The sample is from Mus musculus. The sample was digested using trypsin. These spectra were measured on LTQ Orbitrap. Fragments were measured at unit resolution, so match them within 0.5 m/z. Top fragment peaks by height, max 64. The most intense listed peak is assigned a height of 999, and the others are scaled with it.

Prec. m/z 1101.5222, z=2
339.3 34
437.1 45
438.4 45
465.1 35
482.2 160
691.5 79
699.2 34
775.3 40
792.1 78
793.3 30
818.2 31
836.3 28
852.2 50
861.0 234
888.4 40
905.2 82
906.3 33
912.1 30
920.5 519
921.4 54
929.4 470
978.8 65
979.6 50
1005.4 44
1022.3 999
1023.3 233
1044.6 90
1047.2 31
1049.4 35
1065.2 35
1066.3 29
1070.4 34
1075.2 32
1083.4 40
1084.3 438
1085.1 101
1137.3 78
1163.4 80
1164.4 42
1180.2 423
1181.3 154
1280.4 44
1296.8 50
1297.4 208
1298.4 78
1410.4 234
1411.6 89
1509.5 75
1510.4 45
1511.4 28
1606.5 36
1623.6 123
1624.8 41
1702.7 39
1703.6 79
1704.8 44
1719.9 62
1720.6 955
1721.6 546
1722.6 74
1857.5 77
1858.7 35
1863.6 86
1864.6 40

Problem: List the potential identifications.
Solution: NMVHPNVIC(+57.02)DGC(+57.02)NGPVVGTR(+6.02), 99%

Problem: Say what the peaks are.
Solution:
m/z 1022.3: y10
m/z 1137.3: y11 +D
m/z 1297.4: y12 +C(+57.02)
m/z 1410.4: y13 +I
m/z 1509.5: y14 +V
m/z 1623.6: y15 +N
m/z 1720.6: y16 +P
m/z 861.0: y16^2+
m/z 1857.5: y17 +H
m/z 929.4: y17^2+
m/z 978.8: y18^2+ +V
m/z 1044.6: y19^2+ +M
m/z 482.2: b4
m/z 792.1: b7 +PNV
m/z 905.2: b8 +I
m/z 1065.2: b9 +C(+57.02)
m/z 1180.2: b10 +D
m/z 1863.6: b17
m/z 1005.4: y10-NH3
m/z 1280.4: y12-NH3
m/z 1606.5: y15-NH3
m/z 1702.7: y16-H2O
m/z 1703.6: y16-NH3
m/z 920.5: y17-H2O^2+
m/z 465.1: b4-NH3
m/z 775.3: b7-NH3
m/z 888.4: b8-NH3
m/z 1047.2: b9-H2O
m/z 1163.4: b10-NH3
m/z 793.3: b7 M+1
m/z 906.3: b8 M+1
m/z 1023.3: y10 M+1
m/z 1066.3: b9 M+1
m/z 1164.4: b10-NH3 M+1
m/z 1181.3: b10 M+1
m/z 1298.4: y12 M+1
m/z 1411.6: y13 M+1
m/z 1510.4: y14 M+1
m/z 1624.8: y15 M+1
m/z 1721.6: y16 M+1
m/z 1858.7: y17 M+1
m/z 1864.6: b17 M+1

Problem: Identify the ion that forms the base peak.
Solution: mz=1022.3; ion=y10; description=the last 10 residues (GCNGPVVGTR), charge 1+

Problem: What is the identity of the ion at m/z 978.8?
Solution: That's y18^2+ at m/z 978.8, in other words the last 18 residues (VHPNVICDGCNGPVVGTR), charge 2+.

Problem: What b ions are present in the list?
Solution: b4, b7, b8, b9, b10 and b17.

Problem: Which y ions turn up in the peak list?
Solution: y10, y11, y12, y13, y14, y15, y16, y17, y18 and y19.